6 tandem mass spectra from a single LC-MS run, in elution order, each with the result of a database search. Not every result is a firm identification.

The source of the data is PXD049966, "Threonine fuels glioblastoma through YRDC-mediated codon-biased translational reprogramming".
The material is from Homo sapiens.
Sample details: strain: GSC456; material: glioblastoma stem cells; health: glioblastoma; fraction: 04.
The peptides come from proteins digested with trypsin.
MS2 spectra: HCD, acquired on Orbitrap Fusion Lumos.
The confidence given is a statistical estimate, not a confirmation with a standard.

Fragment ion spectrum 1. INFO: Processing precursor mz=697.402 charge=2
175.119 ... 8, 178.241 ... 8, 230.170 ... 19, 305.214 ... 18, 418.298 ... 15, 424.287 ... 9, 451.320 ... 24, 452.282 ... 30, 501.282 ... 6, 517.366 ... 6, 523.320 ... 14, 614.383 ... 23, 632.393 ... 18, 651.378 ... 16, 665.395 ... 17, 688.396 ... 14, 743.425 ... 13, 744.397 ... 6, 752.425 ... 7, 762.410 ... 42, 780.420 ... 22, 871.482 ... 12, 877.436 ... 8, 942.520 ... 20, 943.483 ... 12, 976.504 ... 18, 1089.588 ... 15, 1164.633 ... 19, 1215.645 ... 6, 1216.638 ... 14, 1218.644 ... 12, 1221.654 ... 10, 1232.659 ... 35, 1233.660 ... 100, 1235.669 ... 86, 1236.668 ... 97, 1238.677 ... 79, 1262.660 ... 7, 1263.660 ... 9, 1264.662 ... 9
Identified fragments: {"175.119": "y1 +R", "762.410": "y7", "877.436": "y8 +D", "976.504": "y9 +V", "418.298": "b1 +[TMTpro]-L", "517.366": "b2 +V", "632.393": "b3 +D", "744.397": "y7-H2O", "614.383": "b3-H2O", "743.425": "b4-NH3", "688.396": "precursor-H2O 2+", "305.214": "whole tag"}
Best match: [TMTpro]-LVDQTTGLSR
Match probability: 0.75

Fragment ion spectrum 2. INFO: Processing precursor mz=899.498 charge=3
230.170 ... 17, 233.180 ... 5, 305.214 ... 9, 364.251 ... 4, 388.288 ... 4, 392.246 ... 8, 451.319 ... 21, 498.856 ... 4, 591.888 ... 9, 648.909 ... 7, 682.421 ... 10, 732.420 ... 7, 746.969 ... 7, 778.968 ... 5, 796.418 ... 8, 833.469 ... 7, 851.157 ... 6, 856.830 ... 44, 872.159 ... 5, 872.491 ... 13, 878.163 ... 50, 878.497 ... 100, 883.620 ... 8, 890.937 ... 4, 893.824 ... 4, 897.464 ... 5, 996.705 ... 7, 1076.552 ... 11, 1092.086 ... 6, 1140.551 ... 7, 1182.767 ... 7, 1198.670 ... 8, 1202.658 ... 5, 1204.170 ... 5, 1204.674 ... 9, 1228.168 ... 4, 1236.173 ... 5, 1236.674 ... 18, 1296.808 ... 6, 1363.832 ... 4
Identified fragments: {"451.319": "y1 +K[TMTpro]", "883.620": "y2 +K[TMTpro]", "996.705": "y3 +L", "498.856": "y3 2+", "1182.767": "y5 +GE", "591.888": "y5 2+", "1296.808": "y6 +N", "648.909": "y6 2+", "392.246": "b1 +[TMTpro]-S", "364.251": "a1", "305.214": "whole tag"}
Best match: [TMTpro]-SSMSLTQ[Deamidated]DMLNGELK[TMTpro]K[TMTpro] with an M+1 precursor
Match probability: 0.50
Not ruled out: [TMTpro]-SSMSLTQDMLN[Deamidated]GELK[TMTpro]K[TMTpro] with an M+1 precursor (0.05)

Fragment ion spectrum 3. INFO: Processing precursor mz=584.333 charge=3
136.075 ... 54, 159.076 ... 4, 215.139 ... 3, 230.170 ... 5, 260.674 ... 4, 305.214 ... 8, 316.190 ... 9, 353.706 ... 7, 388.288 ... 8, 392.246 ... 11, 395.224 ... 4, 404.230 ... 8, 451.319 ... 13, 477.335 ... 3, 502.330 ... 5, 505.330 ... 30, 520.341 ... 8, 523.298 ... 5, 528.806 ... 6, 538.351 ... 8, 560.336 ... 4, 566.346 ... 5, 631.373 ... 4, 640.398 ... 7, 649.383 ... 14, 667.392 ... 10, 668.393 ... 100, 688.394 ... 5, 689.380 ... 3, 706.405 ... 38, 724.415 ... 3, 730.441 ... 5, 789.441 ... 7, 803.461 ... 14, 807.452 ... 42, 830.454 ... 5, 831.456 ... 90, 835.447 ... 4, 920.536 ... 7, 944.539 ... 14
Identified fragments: none
Best match: no reliable match

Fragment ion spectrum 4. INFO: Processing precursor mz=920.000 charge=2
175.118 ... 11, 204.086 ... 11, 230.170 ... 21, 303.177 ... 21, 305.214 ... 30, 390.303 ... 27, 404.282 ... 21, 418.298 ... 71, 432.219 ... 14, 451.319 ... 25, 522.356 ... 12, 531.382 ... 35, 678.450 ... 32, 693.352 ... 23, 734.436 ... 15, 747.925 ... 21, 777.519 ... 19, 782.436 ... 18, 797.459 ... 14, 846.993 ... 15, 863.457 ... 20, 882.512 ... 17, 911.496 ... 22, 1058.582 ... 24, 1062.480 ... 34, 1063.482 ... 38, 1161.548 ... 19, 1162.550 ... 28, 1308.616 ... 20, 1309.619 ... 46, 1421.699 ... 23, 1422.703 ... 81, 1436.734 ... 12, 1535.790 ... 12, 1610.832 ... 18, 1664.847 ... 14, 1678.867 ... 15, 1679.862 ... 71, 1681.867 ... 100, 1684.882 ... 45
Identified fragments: {"175.118": "y1 +R", "303.177": "y3 +GA", "432.219": "y4 +E", "1062.480": "y12", "1161.548": "y13 +V", "1308.616": "y14 +F", "1421.699": "y15 +L", "418.298": "b1 +[TMTpro]-I", "531.382": "b2 +L", "678.450": "b3 +F", "777.519": "b4 +V", "390.303": "a1", "305.214": "whole tag", "1063.482": "y12 13C"}
Best match: [TMTpro]-ILFVGSGVSGGEEGAR
Match probability: 0.90
Chemical formula: C74[13C]7H132N20[15N]2O26; Monoisotopic mass: 1837.9859 Da; Specificity: one end was not made by the enzyme

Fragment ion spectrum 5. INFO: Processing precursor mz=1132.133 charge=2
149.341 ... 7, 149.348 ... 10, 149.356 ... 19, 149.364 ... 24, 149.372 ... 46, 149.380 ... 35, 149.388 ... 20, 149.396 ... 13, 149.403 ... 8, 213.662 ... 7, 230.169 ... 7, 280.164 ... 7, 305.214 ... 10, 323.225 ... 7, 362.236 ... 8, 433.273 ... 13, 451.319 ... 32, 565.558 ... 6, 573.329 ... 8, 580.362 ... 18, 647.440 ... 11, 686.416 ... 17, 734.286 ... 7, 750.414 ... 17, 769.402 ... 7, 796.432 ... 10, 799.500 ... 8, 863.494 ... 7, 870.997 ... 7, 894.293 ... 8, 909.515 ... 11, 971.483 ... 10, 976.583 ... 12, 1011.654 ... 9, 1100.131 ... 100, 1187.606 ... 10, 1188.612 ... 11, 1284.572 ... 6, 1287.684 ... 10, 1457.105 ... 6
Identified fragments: {"451.319": "y1 +K[TMTpro]", "580.362": "y2 +E", "796.432": "y4 +TD", "909.515": "y5 +I", "1187.606": "y7 +YD", "362.236": "b1 +[TMTpro]-G", "433.273": "b2 +A", "750.414": "b5 +M[Oxidation]GI", "863.494": "b6 +I", "976.583": "b7 +L", "573.329": "b4-CH4SO", "686.416": "b5-CH4SO", "799.500": "b6-CH4SO", "1011.654": "b8-CH4SO", "305.214": "whole tag", "1188.612": "y7 13C"}
Best match: [TMTpro]-GAM[Oxidation]GIILVYDITDEK[TMTpro] with an M+1 precursor
Match probability: 0.99
Chemical formula: C89[13C]14H170N18[15N]4O31S; Monoisotopic mass: 2261.2474 Da

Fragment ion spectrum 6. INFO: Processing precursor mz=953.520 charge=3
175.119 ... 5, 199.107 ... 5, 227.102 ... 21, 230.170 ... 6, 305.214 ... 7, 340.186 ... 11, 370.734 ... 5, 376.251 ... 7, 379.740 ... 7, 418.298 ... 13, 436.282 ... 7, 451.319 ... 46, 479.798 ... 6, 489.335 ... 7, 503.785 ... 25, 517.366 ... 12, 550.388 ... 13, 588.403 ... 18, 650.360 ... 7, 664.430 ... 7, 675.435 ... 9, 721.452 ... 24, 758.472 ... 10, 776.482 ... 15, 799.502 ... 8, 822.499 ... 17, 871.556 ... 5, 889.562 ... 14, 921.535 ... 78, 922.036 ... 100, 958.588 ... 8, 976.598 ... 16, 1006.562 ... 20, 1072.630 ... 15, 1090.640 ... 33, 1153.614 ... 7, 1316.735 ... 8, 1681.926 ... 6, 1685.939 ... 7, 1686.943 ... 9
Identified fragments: {"451.319": "y1 +K[TMTpro]", "550.388": "y2 +V", "664.430": "y3 +N", "721.452": "y4 +G", "822.499": "y5 +T", "1153.614": "y7 +EW[Oxidation]", "418.298": "b1 +[TMTpro]-I", "517.366": "b2 +V", "588.403": "b3 +A", "675.435": "b4 +S", "776.482": "b5 +T", "889.562": "b6 +L", "976.598": "b7 +S", "1090.640": "b8 +N", "1316.735": "b10 +PE", "1006.562": "y6-H2O", "503.785": "y6-H2O 2+", "758.472": "b5-H2O", "871.556": "b6-H2O", "958.588": "b7-H2O", "1072.630": "b8-H2O", "199.107": "PE-CO internal", "227.102": "PE internal", "340.186": "PEL internal", "305.214": "whole tag"}
Best match: [TMTpro]-IVASTLSNPELFEEW[Oxidation]TGNVK[TMTpro]
Match probability: 0.75